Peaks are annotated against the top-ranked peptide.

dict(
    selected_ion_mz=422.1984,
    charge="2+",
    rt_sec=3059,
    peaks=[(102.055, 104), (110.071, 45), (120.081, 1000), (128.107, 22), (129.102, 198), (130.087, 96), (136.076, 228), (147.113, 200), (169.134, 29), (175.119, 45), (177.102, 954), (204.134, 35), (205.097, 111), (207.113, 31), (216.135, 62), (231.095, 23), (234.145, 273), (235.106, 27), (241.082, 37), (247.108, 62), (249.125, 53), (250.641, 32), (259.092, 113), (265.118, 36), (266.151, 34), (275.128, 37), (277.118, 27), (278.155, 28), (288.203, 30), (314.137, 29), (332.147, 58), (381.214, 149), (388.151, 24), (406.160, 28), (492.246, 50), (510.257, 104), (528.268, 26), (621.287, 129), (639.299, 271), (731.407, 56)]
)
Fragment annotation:
102.06 → imm. E
120.08 → imm. F
129.10 → y1-H2O
130.09 → y1-NH3
147.11 → y1
177.10 → a2
205.10 → b2
207.11 → int. FS-CO
216.14 → y2-H2O
234.15 → y2
235.11 → int. FS
241.08 → int. EE-H2O
249.13 → int. FE-CO
259.09 → int. EE
277.12 → int. FE
381.21 → y3
388.15 → int. FEE-H2O
406.16 → int. FEE
492.25 → y4-H2O
510.26 → y4
621.29 → y5-H2O
639.30 → y5
Peptide: GFEEFSK, 0.99
PTMs: none
Monoisotopic mass: 842.3810 Da
Intensity explained: 83%
Cleavages seen: 5 of 6
From protein: Thioredoxin domain-containing protein 17 (101742990, A0A8R2R156)
Protein positions: 39-45
Organism: Bombyx mori
Neutral mass: 842.382 Da

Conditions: Species sampled: Bombyx mori. Digested with trypsin. Instrument used: Orbitrap Exploris 480. Fragmentation used: HCD.